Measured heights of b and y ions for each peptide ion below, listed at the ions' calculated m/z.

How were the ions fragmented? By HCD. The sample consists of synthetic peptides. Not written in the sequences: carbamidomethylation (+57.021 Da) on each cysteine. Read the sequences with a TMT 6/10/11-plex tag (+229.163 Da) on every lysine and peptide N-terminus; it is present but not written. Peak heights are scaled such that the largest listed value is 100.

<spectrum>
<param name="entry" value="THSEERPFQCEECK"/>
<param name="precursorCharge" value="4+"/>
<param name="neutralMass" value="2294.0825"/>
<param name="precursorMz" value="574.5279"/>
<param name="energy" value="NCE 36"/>
<mz>536.3064 671.3411 376.2757 665.3490 607.3118 815.8777 447.8965 751.3564 234.6420 468.2768 485.2512 794.3916 880.3990 268.6568 278.1581 331.2179 684.3514 954.4222 914.4138 342.6794 405.2103 544.2542 555.3088 806.3765 813.3940 870.8978 533.7776 407.2007 969.4951</mz>
<abundance>100 75 68 54 28 26 23 23 15 15 15 15 12 11 9 9 6 6 5 4 4 4 4 4 4 4 3 2 2</abundance>
<annotation>"y2" "b9²⁺" "y1" "y3" "b8²⁺" "b11²⁺" "b9³⁺" "b10²⁺" "b2²⁺" "b2" "b6²⁺" "y4" "b12²⁺" "y2²⁺" "b3²⁺" "b1" "b4" "y5" "y12²⁺" "b4²⁺" "b8³⁺" "b11³⁺" "b3" "y10²⁺" "b5" "y11²⁺" "b7²⁺" "b5²⁺" "b6"</annotation>
</spectrum>

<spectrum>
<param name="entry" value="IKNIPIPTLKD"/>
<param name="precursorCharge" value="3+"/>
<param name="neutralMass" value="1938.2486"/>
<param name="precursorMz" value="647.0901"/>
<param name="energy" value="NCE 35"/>
<mz>464.3232 802.4872 569.3916 407.7812 512.8496 401.7472 1012.6240 491.3027 604.3867 705.4344 927.6392 814.5551 1137.7760 343.2543 350.7597 915.5712 668.4418 799.0081 700.5121</mz>
<abundance>100 54 48 38 16 15 15 9 8 7 6 5 4 3 3 3 2 2 1</abundance>
<annotation>"b4²⁺" "y5" "b6²⁺" "b3²⁺" "b5²⁺" "y5²⁺" "y7" "y2" "y3" "y4" "b4" "b3" "b6" "b1" "b2²⁺" "y6" "b8²⁺" "y10²⁺" "b2"</annotation>
</spectrum>

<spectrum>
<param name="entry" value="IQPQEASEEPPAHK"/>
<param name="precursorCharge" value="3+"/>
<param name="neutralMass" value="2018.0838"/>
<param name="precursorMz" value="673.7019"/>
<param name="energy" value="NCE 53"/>
<mz>471.3128 376.2757 343.2543 257.1710 513.3347 696.4242 584.3718 681.4245 292.6895 825.4668 341.2159 568.3656 778.4773 389.7423 896.5039 983.5359 1112.5785</mz>
<abundance>100 60 59 36 27 13 12 12 8 7 6 3 3 2 2 1 1</abundance>
<annotation>"b2" "y1" "b1" "y2²⁺" "y2" "b4" "y3" "y4" "y3²⁺" "b5" "y4²⁺" "b3" "y5" "y5²⁺" "b6" "b7" "b8"</annotation>
</spectrum>

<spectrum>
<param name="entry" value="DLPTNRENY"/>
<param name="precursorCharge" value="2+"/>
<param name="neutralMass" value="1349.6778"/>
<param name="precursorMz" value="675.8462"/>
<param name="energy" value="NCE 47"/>
<mz>345.1971 458.2812 555.3340 581.2678 656.3817 1006.4952 770.4246 893.4112 182.0812 296.1241 695.3107 463.7665</mz>
<abundance>100 55 7 7 7 6 4 4 3 3 3 2</abundance>
<annotation>"b1" "b2" "b3" "y4" "b4" "y8" "b5" "y7" "y1" "y2" "y5" "b6²⁺"</annotation>
</spectrum>

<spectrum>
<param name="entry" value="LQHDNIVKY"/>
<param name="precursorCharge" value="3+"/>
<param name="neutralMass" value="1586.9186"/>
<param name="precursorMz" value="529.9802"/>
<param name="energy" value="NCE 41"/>
<mz>362.2030 471.3128 419.2245 539.3391 343.2543 638.4075 304.6895 723.3987 608.3718 837.4417 751.4915 865.5345 475.7665 182.0812 980.5614</mz>
<abundance>100 93 60 46 33 31 28 8 7 6 5 4 3 1 1</abundance>
<annotation>"b4²⁺" "b2" "b5²⁺" "y2" "b1" "y3" "b3²⁺" "b4" "b3" "b5" "y4" "y5" "b6²⁺" "y1" "y6"</annotation>
</spectrum>

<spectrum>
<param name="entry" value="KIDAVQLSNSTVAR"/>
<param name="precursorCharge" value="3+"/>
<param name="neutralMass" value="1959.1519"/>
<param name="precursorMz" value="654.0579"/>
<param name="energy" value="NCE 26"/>
<mz>408.2732 557.3552 493.3260 1145.6273 613.8973 734.3792 847.4632 975.5218 443.7917 657.4133 893.5273 175.1190 647.3471 350.7597 714.4348 808.4746 533.3042 757.9507 1074.5902 858.0088 985.6447 294.2177 1260.6543 446.2722 587.4281 886.5762 1113.7032 1373.7383</mz>
<abundance>100 49 38 34 33 26 21 20 18 11 11 10 10 6 6 6 5 5 5 4 4 3 3 2 2 2 2 2</abundance>
<annotation>"b3²⁺" "b6²⁺" "b5²⁺" "y11" "b7²⁺" "y7" "y8" "y9" "b4²⁺" "b8²⁺" "b13²⁺" "y1" "y6" "b2²⁺" "b9²⁺" "b11²⁺" "y5" "b10²⁺" "y10" "b12²⁺" "b5" "b1²⁺" "y12" "y4" "b1" "b4" "b6" "y13"</annotation>
</spectrum>

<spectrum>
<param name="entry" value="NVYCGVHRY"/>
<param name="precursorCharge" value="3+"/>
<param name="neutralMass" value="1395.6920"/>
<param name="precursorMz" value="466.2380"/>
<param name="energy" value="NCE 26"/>
<mz>443.2816 631.3311 791.3617 606.3448 475.2412 823.3970 338.1823 344.2131 238.1242 396.1845 574.3096 922.4654 766.3755 316.1692 477.7162 954.4250 182.0812 530.2658</mz>
<abundance>100 75 69 60 52 35 20 18 15 14 12 9 8 5 5 5 4 3</abundance>
<annotation>"b2" "y5" "y6" "b3" "y3" "b5" "y2" "b1" "y3²⁺" "y6²⁺" "y4" "b6" "b4" "y5²⁺" "y7²⁺" "y7" "y1" "b7²⁺"</annotation>
</spectrum>

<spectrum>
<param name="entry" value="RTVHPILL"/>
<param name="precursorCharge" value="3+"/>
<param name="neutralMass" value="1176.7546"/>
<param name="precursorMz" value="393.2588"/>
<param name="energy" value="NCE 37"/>
<mz>362.2268 410.7532 723.4464 132.1019 467.2952 245.1860 586.3874 293.6974 244.1631 396.7525 386.2713 487.3190</mz>
<abundance>100 31 9 7 6 5 5 4 3 3 2 1</abundance>
<annotation>"b4²⁺" "b5²⁺" "b4" "y1" "b6²⁺" "y2" "b3" "b3²⁺" "b2²⁺" "y7²⁺" "b1" "b2"</annotation>
</spectrum>